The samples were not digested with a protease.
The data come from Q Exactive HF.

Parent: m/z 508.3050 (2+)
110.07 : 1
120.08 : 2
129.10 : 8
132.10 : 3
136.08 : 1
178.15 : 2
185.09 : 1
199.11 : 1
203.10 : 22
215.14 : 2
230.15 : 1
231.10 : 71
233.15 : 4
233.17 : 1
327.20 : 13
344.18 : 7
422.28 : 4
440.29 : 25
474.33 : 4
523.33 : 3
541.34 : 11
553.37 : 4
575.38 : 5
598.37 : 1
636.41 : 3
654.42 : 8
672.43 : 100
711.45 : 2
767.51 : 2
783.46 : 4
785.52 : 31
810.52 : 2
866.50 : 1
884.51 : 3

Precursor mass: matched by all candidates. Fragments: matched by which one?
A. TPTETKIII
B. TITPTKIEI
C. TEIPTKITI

C fits best. Matches among the b and y ions: 3 for A, 3 for B and 10 for C.

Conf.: 0.99
Fragment annotation: y6 at 672.43, b2 at 231.10, y7 at 785.52, int(IPTK) at 440.29, a2 at 203.10, int(PTK) at 327.20, int(PTKIT) at 541.34, y6-H2O at 654.42, b3 at 344.18, y5 at 575.38, b7 at 783.46, y2 at 233.15, y4 at 474.33, b8 at 884.51, y1 at 132.10, y7-H2O at 767.51, y2-H2O at 215.14, int(PT) at 199.11, b8-H2O at 866.50, int(TK) at 230.15